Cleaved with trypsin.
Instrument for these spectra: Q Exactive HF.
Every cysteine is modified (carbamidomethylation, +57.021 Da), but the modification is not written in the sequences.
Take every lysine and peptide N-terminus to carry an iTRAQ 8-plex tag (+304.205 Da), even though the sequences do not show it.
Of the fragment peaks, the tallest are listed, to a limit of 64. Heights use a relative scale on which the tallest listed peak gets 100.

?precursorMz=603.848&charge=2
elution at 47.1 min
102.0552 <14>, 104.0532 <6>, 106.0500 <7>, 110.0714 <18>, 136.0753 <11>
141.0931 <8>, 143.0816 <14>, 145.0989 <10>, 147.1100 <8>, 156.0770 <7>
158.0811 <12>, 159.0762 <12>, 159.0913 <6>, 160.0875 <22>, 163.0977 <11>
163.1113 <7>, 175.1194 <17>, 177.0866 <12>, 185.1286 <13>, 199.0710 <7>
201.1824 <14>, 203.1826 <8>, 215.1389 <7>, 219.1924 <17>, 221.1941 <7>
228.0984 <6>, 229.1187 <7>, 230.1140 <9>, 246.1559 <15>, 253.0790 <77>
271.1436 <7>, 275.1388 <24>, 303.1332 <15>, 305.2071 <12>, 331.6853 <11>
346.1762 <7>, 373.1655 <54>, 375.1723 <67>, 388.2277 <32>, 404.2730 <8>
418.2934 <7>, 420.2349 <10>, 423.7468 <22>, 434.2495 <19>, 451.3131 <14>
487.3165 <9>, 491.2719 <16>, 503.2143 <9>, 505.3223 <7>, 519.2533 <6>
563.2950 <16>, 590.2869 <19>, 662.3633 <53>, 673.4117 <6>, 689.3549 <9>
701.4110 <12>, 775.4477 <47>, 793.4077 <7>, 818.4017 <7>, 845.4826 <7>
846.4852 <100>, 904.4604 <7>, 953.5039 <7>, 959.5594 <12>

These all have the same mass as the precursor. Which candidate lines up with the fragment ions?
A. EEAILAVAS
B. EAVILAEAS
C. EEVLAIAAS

Choice C, EEVLAIAAS. Ion types: b and y; matched: 4 for A, 3 for B and 8 for C.

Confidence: 99%
Matched peaks: b5 = 846.4852 | b3 = 662.3633 | b4 = 775.4477 | b1 = 434.2495 | b2 = 563.2950 | immonium E = 102.0552 | y2 = 177.0866 | b6 = 959.5594 | y2-H2O = 159.0762 | y3-H2O = 230.1140 | y1 = 106.0500